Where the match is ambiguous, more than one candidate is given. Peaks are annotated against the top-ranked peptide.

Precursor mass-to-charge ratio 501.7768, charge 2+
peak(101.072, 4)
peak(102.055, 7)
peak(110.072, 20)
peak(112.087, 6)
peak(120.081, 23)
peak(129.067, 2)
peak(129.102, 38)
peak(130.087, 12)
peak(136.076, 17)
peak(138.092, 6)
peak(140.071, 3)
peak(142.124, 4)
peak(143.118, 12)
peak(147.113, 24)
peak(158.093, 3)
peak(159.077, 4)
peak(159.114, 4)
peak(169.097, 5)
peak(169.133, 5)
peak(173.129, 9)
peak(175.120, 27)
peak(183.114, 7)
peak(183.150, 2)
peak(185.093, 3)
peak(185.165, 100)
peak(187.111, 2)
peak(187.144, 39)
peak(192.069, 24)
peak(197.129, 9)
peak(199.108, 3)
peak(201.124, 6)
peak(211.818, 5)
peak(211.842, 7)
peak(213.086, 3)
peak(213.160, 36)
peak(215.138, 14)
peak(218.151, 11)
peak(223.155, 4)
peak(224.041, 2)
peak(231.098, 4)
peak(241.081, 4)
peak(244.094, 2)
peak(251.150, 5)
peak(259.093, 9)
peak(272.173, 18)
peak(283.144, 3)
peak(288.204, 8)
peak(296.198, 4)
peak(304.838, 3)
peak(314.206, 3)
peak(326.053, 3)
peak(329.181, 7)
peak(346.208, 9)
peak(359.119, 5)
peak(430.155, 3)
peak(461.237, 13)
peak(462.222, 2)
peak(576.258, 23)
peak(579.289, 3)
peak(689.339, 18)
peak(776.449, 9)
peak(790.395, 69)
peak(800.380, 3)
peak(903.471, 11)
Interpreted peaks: a_2 = 185.165 | y_7 = 790.395 | internal LT-CO = 187.144 | y_1-H2O = 129.102 | b_2 = 213.160 | y_1 = 147.113 | y_5 = 576.258 | y_6 = 689.339 | internal LT = 215.138 | y_4 = 461.237 | y_1-NH3 = 130.087 | y_8 = 903.471 | y_2 = 218.151 | internal LT-H2O = 197.129 | y_3 = 346.208 | y_3-NH3 = 329.181 | y_2-NH3 = 201.124 | internal DDQ = 359.119 | b_3-H2O = 296.198 | immonium Q = 101.072 | b_3 = 314.206 | internal DDQA = 430.155 | internal DQ = 244.094
Top hit: VLTIDDQAK (prob. 99%)
Modified residues: none
Formula: C43H75N11O16
Monoisotopic mass: 1001.5393 Da
Mass error: -0.3 ppm
Intensity explained: 61%
Backbone bonds with an ion: 8 of 8
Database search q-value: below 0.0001
Order taken from the database: none

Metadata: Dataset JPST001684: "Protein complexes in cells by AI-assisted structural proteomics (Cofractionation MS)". In terms of species, the sample is from Bacillus subtilis subsp. subtilis str. 168. Recorded for this sample: strain: 168. The digesting enzyme was trypsin. Mass spectrometer: Q Exactive.